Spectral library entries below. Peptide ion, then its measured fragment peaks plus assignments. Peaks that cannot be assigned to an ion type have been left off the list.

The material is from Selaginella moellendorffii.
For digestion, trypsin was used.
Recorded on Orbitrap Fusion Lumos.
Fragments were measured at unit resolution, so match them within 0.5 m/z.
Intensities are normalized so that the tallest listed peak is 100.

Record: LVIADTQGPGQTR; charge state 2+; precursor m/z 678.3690
558.53 -- 23.6 <y5> / 572.54 -- 69.7 <y11++> / 615.48 -- 69.7 <y6> / 616.53 -- 14.5 <y6 isotope> / 622.24 -- 9.6 <y12++> / 669.72 -- 100.0 <precursor-H2O++>
741.61 -- 25.4 <b7> / 743.56 -- 9.8 <y7> / 798.57 -- 25.0 <b8> / 844.61 -- 13.9 <y8> / 959.62 -- 50.2 <y9> / 960.60 -- 11.2 <y9 isotope>
1030.81 -- 19.6 <y10> / 1080.82 -- 24.2 <b11> / 1081.74 -- 12.3 <b11 isotope> / 1143.83 -- 16.3 <y11>
How sure: near certain, 99%

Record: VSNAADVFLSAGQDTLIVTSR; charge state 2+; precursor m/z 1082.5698
462.37 -- 23.3 <y4> / 789.76 -- 21.3 <y7> / 900.71 -- 18.2 <b9-NH3> / 904.77 -- 21.2 <y8> / 917.71 -- 27.7 <b9> / 1004.82 -- 20.3 <b10>
1032.74 -- 29.8 <y9> / 1033.73 -- 23.0 <y9 isotope> / 1057.79 -- 33.8 <b11-H2O> / 1089.87 -- 34.6 <y10> / 1090.90 -- 28.3 <y10 isotope> / 1160.90 -- 55.7 <y11>
1161.85 -- 27.5 <y11 isotope> / 1247.96 -- 100.0 <y12> / 1248.93 -- 67.8 <y12 isotope> / 1361.06 -- 45.3 <y13> / 1362.04 -- 33.0 <y13 isotope> / 1508.14 -- 63.8 <y14>
1509.09 -- 51.4 <y14 isotope> / 1590.11 -- 17.1 <b16> / 1703.24 -- 32.9 <b17> / 1704.24 -- 23.2 <b17 isotope> / 1802.31 -- 22.3 <b18> / 1803.32 -- 24.5 <b18 isotope>
How sure: near certain, 99%